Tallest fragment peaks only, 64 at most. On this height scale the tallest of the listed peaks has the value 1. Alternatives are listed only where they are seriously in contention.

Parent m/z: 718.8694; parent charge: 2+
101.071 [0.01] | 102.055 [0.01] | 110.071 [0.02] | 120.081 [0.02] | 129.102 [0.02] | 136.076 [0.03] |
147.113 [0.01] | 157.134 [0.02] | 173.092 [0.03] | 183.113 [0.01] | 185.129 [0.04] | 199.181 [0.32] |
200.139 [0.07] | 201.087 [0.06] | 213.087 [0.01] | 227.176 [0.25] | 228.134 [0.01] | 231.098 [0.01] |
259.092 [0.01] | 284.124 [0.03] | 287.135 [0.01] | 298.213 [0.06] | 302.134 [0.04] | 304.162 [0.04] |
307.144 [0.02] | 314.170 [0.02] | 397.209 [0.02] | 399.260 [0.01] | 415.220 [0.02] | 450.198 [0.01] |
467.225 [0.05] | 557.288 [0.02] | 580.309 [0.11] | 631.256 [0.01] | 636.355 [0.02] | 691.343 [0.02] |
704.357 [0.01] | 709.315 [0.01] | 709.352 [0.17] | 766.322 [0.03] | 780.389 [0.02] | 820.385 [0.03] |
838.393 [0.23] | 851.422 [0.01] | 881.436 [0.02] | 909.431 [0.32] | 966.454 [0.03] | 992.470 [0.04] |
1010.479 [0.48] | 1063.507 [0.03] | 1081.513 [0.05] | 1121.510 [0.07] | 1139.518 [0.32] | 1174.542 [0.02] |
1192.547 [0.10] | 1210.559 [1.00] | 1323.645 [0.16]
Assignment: ILAETAEELYRE
Chance of being right: 99%
Chemical formula: C63H101N15O23
Precursor error: +3.3 ppm
Intensity explained: 89%
Bonds covered: 10 of 11
Protein: Endoribonuclease YbeY (ybeY, A0A0B7GTA1)
Position in protein: 145-156
Neutral mass: 1435.724 Da
Residues the ladder does not order: R11-E12
Fragment annotation:
102.06 immonium E
136.08 immonium Y
157.13 internal-LA-CO
173.09 internal-TA
185.13 internal-LA
199.18 a2
201.09 internal-AE
213.09 internal-ET-H2O
227.18 b2
231.10 internal-ET
259.09 internal-EE
284.12 internal-AET-H2O
287.14 y2-NH3
298.21 b3
302.13 internal-AET
304.16 y2
314.17 internal-LAE
415.22 internal-LAET
450.20 y3-NH3
467.23 y3
580.31 y4
691.34 y5-H2O
709.35 y5
820.39 y6-H2O
838.39 y6
909.43 y7
992.47 y8-H2O
1010.48 y8
1121.51 y9-H2O
1139.52 y9
1192.55 y10-H2O
1210.56 y10
1323.65 y11

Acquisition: Conditions of this sample: organism: Treponema phagedenis; material: cell pellet. enzyme=trypsin. The data come from Q Exactive.